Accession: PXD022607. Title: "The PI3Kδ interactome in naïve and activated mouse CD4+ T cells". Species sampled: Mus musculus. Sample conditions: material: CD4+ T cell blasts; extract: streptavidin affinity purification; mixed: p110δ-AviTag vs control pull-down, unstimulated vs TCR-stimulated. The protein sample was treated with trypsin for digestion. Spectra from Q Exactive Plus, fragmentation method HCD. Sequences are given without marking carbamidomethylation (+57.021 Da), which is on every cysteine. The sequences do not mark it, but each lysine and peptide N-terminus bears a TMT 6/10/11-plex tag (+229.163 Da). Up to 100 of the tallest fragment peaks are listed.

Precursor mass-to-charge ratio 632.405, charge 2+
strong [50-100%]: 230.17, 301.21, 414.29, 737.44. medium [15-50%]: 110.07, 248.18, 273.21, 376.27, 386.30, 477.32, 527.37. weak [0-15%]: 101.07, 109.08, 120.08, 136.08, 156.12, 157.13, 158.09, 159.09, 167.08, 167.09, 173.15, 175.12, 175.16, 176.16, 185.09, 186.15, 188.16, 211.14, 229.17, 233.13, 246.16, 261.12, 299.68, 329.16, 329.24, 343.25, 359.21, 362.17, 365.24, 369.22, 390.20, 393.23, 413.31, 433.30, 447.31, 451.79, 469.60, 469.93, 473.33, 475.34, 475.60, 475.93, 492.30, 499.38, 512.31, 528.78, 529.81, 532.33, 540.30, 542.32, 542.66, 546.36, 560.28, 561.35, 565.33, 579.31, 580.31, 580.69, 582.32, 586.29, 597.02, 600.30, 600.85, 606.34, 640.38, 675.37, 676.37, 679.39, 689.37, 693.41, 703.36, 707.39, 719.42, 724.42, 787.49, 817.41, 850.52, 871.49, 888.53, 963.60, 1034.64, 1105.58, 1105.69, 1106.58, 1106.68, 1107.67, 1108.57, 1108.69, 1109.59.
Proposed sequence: AILPYTK (99%)
PTMs: only the fixed ones; Elemental formula: C55[13C]8H104N10[15N]2O14; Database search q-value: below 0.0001; Order taken from the database: none
Ion assignments: {"imm. Y": 136.08, "int(LP)": 211.14, "intact tag": 230.17, "int(PY-CO)": 233.13, "int(PY)": 261.12, "a(1)": 273.21, "b(1)": 301.21, "int(PYT)": 362.17, "y(4)^2+": 369.22, "y(1)": 376.27, "a(2)": 386.30, "b(2)": 414.29, "y(2)": 477.32, "a(3)": 499.38, "b(3)": 527.37, "y(3)": 640.38, "y(4)-H2O": 719.42, "y(4)": 737.44, "b(5)": 787.49, "y(5)": 850.52, "b(6)": 888.53, "y(6)": 963.60}